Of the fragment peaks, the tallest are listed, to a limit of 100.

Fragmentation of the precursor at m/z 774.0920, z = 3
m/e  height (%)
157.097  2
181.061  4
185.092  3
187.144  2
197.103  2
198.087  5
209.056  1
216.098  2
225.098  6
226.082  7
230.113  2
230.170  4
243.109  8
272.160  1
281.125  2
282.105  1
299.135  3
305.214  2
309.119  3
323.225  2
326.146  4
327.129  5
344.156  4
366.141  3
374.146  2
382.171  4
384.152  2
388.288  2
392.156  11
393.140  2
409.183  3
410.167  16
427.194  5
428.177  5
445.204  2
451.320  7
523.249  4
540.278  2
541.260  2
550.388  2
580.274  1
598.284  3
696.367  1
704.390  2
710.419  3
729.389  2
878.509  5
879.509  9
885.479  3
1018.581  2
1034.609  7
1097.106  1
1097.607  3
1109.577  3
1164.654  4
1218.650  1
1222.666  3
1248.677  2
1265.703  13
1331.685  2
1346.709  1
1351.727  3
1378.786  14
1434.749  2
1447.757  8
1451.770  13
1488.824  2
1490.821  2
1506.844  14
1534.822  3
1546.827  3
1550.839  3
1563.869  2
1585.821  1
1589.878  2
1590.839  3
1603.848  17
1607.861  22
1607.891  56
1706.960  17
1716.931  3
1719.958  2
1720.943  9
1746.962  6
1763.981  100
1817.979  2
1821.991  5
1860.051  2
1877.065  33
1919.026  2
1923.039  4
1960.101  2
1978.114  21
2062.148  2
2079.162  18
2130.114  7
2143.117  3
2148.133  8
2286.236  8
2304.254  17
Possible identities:
#1 QNTTLGVTQLTERPAC(cam)VK(tmtpro) (confidence 0.90)
Mods: carbamidomethylation on C16 and a TMTpro tag on K18
Chemical formula: C92[13C]7H171N27[15N]2O32S
Precursor mass error: +0.0 ppm
Explained intensity: 12%
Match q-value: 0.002
Marked peaks: 451.320 [y1 +K(tmtpro)] | 550.388 [y2 +V] | 710.419 [y3 +C(cam)] | 878.509 [y5 +PA] | 1034.609 [y6 +R] | 243.109 [b2 +QN] | 344.156 [b3 +T] | 445.204 [b4 +T] | 1488.824 [y10-NH3] | 1960.101 [y15-NH3] | 225.098 [b2-H2O] | 226.082 [b2-NH3] | 326.146 [b3-H2O] | 327.129 [b3-NH3] | 427.194 [b4-H2O] | 428.177 [b4-NH3] | 540.278 [b5-H2O] | 541.260 [b5-NH3] | 598.284 [b6-NH3] | 696.367 [b7-H2O] | 305.214 [intact tag]

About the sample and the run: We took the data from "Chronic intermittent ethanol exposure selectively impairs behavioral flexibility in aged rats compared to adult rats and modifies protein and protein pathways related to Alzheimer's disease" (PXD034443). The sample was prepared from Rattus norvegicus. Sample details: material: hippocampus; time: young adult (8 weeks old at start); tmt mix: ethanol gavage and water gavage rats; fraction: 21. Enzyme: trypsin. Data were collected on Q Exactive HF.